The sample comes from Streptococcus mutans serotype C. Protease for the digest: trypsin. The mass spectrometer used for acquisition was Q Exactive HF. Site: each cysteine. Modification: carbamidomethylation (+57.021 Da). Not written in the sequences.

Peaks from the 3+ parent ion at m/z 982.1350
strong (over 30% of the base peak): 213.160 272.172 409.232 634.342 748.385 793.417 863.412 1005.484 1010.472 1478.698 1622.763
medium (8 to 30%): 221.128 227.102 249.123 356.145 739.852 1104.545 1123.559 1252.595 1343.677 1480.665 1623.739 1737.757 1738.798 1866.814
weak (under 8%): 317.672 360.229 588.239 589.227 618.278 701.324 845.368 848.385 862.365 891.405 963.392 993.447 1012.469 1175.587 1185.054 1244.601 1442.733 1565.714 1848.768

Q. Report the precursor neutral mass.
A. Applying (m/z − 1.00728) × 3 yields 2943.383 Da.

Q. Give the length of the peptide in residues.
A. The peptide has 26 residues.

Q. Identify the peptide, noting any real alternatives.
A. VIFTDGGQFLEDGSPEEIFDNPQHPR (90%)

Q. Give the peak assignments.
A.
213.160 → b2
221.128 → FT-CO internal
227.102 → PE internal
249.123 → FT internal
272.172 → y2
317.672 → y5^2+
356.145 → PEE internal
360.229 → b3
409.232 → y3
634.342 → y5
739.852 → y12^2+
748.385 → y6
863.412 → y7
993.447 → y8-NH3
1010.472 → y8
1123.559 → y9
1185.054 → y21^2+
1252.595 → y10
1478.698 → y12
1565.714 → y13
1622.763 → y14
1737.757 → y15
1866.814 → y16

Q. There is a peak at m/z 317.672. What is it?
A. m/z 317.672 represents y5^2+, namely the last 5 residues (PQHPR), charge 2+.

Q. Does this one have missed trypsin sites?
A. No.

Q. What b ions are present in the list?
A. b2 and b3.

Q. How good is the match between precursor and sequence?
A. Calculated m/z 982.1298 implies an error of +5.3 ppm.